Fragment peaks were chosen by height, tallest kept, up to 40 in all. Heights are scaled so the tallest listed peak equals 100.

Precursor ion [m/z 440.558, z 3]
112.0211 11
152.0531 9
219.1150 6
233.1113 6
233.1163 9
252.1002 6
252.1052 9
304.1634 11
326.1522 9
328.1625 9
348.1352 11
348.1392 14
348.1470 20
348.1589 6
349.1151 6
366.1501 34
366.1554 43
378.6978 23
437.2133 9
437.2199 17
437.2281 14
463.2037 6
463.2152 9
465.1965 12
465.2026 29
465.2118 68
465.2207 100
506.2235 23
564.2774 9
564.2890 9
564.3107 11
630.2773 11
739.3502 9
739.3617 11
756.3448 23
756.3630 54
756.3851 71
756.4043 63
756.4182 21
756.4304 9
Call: HNNVVPNNHFK - probable
Modifications: none | Monoisotopic mass: 1318.6531 Da | Explained intensity: 37% | Cleavages seen: 4 of 10 | Measured neutral mass: 1318.652 Da | Order not shown by the fragments: H1-N2, P6-K11
Ions assigned:
* 233.1163 = b4(2+)
* 252.1052 = b2
* 328.1625 = internal NNV
* 348.1392 = b3-18
* 366.1501 = b3
* 378.6978 = y6(2+)
* 437.2281 = a4
* 463.2037 = internal PNNH
* 465.2207 = b4
* 564.2890 = b5
* 739.3502 = y6-17
* 756.3851 = y6

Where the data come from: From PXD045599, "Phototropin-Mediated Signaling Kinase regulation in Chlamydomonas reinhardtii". The sample is from Chlamydomonas reinhardtii. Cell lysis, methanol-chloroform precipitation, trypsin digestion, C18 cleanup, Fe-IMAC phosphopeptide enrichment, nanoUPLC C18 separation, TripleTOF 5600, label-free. The proteins were cleaved with trypsin. Instrument for these spectra: TripleTOF 5600.